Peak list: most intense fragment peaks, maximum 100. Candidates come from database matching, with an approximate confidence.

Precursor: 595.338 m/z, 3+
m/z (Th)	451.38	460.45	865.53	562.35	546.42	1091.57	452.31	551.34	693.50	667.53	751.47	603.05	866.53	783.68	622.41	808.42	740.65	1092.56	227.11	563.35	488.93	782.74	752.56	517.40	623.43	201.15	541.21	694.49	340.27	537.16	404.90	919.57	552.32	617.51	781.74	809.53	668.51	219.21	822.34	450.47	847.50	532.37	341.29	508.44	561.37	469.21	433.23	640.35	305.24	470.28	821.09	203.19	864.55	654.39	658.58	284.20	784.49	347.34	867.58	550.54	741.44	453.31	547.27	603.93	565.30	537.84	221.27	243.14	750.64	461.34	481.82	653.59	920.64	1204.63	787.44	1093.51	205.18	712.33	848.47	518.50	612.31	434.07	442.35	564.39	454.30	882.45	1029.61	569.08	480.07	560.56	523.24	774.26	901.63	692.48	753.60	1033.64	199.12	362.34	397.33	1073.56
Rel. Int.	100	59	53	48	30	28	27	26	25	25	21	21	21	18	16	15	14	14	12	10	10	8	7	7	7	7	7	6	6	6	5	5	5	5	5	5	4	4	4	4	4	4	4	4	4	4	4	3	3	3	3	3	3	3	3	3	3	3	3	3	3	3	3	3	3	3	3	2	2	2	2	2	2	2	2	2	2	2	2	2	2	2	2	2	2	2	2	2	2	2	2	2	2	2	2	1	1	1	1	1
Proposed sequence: [iTRAQ8plex]-FVAEGGPELEK[iTRAQ8plex] 0.99
Modifications: an iTRAQ 8-plex tag on the N-terminus and an iTRAQ 8-plex tag on K11; Formula: C67[13C]14H130N18[15N]2O24; Matched intensity: 67%; Backbone bonds with an ion: 9 of 10; Precursor neutral mass: 1782.992 Da; Order not fixed by the main ion series: F1-V2
Fragment matches: 451.38 = y1 | 460.45 = y5^2 | 481.82 = b7^2 | 488.93 = y6^2 | 517.40 = y7^2 | 546.42 = b8^2 | 551.34 = b2 | 552.32 = b2 isotope | 562.35 = y2-H2O | 603.05 = b9^2 | 617.51 = y9^2 | 622.41 = b3 | 623.43 = b3 isotope | 667.53 = b10^2 | 693.50 = y3 | 694.49 = y3 isotope | 751.47 = b4 | 752.56 = b4 isotope | 808.42 = b5 | 809.53 = b5 isotope | 847.50 = b6-H2O | 848.47 = b6-H2O isotope | 865.53 = b6 | 866.53 = b6 isotope | 919.57 = y5 | 920.64 = y5 isotope | 1033.64 = y7 | 1091.57 = b8 | 1092.56 = b8 isotope | 1204.63 = b9

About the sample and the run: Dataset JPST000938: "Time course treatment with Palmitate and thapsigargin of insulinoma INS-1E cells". Sample origin: Rattus rattus. Conditions of this sample: material: INS-1E insulinoma cells; strain: INS-1E. The digest was prepared with trypsin. MS2 spectra: CID, acquired on LTQ Orbitrap Velos. Fragments were measured at unit resolution, so match them within 0.5 m/z.